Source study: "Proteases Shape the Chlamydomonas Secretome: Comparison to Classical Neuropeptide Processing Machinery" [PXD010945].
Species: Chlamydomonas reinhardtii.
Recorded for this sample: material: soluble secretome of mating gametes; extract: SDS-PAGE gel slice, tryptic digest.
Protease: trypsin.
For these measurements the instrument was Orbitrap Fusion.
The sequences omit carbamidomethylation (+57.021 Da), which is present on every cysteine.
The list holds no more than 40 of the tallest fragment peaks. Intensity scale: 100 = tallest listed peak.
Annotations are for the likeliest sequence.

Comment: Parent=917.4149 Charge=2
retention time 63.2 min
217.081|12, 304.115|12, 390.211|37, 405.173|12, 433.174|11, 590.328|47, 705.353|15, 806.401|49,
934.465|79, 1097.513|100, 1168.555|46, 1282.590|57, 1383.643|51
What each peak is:
390.211	y3+
590.328	y5+
705.353	y6+
806.401	y7+
934.465	y8+
1097.513	y9+
1168.555	y10+
1282.590	y11+
1383.643	y12+
217.081	b2+
304.115	b3+
433.174	b4-H2O+
First choice: TDSFTNAYQTDTVSQR (confident, 99%)
PTMs: none; Mass error: -1.3 ppm; Matched intensity: 98%; Source protein: Arylsulfatase (CHLRE_10g431800v5, A8IB85); Protein positions: 226-241; Precursor neutral mass: 1832.815 Da; Order not shown by the fragments: T1-D2, T12-V13, S14-R16